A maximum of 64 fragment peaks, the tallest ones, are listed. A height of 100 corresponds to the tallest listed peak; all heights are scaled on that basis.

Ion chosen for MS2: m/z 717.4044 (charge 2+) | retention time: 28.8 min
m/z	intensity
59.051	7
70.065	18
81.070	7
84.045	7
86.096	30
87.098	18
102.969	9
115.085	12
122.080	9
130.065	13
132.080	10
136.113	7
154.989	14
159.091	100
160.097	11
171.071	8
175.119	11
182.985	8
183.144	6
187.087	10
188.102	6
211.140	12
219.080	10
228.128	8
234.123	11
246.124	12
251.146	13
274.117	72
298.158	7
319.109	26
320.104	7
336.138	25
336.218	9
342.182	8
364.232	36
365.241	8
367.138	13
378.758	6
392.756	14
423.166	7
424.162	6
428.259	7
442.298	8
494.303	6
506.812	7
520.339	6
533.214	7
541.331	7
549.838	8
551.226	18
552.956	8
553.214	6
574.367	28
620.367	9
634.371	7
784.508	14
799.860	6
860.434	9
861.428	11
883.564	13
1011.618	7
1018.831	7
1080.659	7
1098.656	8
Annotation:
336.14 → y2
423.17 → y3
551.23 → y4
860.43 → y7
251.15 → b2
364.23 → b3
574.37 → b5
336.22 → b6 2+
784.51 → b7
392.76 → b7 2+
883.56 → b8
442.30 → b8 2+
1011.62 → b9
1098.66 → b10
549.84 → b10 2+
533.21 → y4-H2O
1080.66 → b10-H2O
541.33 → b10-NH3 2+
634.37 → b11-NH3 2+
246.12 → int. SW-CO
274.12 → int. SW
70.07 → imm(P)
84.05 → imm(Q-NH3)
86.10 → imm(L/I)
159.09 → imm(W)
Sequence: LHLPLPLVQSWM (99%)
Mods: none
Monoisotopic mass: 1432.7901 Da
Error: +2.9 ppm
Bonds covered: 8 of 11
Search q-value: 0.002
Precursor neutral mass: 1432.794 Da
Peptide ends: one end was not made by the enzyme
Order taken from the database: L1-H2, P4-L5, W11-M12

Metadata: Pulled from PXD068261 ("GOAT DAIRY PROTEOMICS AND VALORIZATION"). The material is from Capra hircus. Sample details: strain: Murciano-Granadina; material: mature milk whey; time: full lactation; method: reversed-phase LC-MS/MS, positive mode, Q-TOF. The protein sample was treated with trypsin for digestion.